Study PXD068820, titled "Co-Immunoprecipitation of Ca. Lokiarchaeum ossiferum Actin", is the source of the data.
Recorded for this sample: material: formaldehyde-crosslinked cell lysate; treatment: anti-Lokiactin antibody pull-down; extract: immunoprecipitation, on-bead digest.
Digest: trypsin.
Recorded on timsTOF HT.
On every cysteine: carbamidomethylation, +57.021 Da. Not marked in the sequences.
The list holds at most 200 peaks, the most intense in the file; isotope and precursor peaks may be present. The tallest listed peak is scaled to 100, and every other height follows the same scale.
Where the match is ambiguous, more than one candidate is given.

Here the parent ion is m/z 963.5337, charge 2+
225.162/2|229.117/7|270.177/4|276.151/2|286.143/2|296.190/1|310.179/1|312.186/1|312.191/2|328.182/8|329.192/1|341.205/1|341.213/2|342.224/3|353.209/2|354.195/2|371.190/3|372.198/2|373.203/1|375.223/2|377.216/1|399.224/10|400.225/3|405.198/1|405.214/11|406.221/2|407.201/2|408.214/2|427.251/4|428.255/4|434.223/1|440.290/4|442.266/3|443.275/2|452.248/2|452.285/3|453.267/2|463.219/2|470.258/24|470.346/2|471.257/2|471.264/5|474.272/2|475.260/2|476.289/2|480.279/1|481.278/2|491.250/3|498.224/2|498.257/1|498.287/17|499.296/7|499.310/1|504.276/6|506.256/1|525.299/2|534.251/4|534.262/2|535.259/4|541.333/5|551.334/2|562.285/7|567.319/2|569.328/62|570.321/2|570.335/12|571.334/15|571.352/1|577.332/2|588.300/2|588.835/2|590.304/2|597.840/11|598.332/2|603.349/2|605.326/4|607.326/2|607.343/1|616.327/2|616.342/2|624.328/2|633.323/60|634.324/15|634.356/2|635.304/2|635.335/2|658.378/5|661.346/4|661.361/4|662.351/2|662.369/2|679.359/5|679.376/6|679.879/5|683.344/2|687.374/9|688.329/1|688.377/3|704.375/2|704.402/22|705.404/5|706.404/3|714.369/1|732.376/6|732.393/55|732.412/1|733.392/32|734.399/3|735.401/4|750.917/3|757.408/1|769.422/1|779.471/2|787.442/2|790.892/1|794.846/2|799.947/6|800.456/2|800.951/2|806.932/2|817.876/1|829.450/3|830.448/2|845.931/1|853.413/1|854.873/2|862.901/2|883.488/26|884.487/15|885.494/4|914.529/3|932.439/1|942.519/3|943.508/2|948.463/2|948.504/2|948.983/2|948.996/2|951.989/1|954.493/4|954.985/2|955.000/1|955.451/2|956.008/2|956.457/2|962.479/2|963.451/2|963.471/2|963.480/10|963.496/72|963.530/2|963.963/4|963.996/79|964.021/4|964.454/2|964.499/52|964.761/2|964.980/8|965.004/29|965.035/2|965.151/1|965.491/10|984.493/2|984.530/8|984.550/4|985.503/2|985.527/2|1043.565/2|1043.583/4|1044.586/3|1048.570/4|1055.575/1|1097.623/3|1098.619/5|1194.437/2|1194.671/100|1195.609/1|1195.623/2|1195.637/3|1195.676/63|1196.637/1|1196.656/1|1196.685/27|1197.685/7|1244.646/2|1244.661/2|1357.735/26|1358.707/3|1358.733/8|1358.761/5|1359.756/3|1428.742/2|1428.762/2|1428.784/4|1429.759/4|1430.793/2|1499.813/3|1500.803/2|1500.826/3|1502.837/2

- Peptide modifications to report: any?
  Nope.

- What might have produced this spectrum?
  1) VEVVAAYPITPQSPVVEK (almost certain)

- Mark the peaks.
  - y(11), 1194.671
- b(6), 569.328
- b(7), 732.393
- b(7) iso1, 733.392
- y(8), 883.488
- y(12), 1357.735
- a(7), 704.402
- b(5), 498.287
- y(8) iso1, 884.487
- y(5), 571.334
- b(6) iso1, 570.335
- internal VAAY, 405.214
- y(11)²⁺, 597.840
- internal EVVA, 399.224
- b(3), 328.182
- y(12) iso1, 1358.733
- y(9), 984.530
- b(2), 229.117
- y(12)²⁺, 679.376
- y(15)²⁺, 799.947
- a(7) iso1, 705.404
- y(6), 658.378
- a(6), 541.333
- y(12)²⁺ iso1, 679.879
- b(4), 427.251
- y(13), 1428.784
- y(8) iso2, 885.494
- b(10), 1043.583
- y(10), 1097.623
- b(7) iso2, 734.399
- internal EVVA iso1, 400.225
- y(14), 1499.813
- a(9), 914.529
- a(7) iso2, 706.404
- b(8), 829.450
- b(10) iso1, 1044.586
- y(14) iso1, 1500.826
- b(9), 942.519
- y(2), 276.151
- b(8) iso1, 830.448
- y(3), 375.223
- parent²⁺, 963.530
- y(11)-H2O²⁺, 588.835
- internal PIT, 312.191
- y(14) iso1, 1500.803
- internal VAAY iso1, 406.221
- y(9) iso1, 985.527
- y(7)-NH3, 769.422
- b(3)-H2O, 310.179
- b(5)-H2O, 480.279
- b(7)-H2O, 714.369

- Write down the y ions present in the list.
  y2, y3, y5, y6, y8, y9, y10, y11, y12, y13, y14 and y15.

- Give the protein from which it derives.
  Ketoisovalerate oxidoreductase subunit VorA (NEF87_002289, A0ABY6HU73), residues 22 to 39.

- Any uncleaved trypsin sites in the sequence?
  The peptide contains none.

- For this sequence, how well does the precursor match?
  Calc. m/z 963.5328, error +1.0 ppm.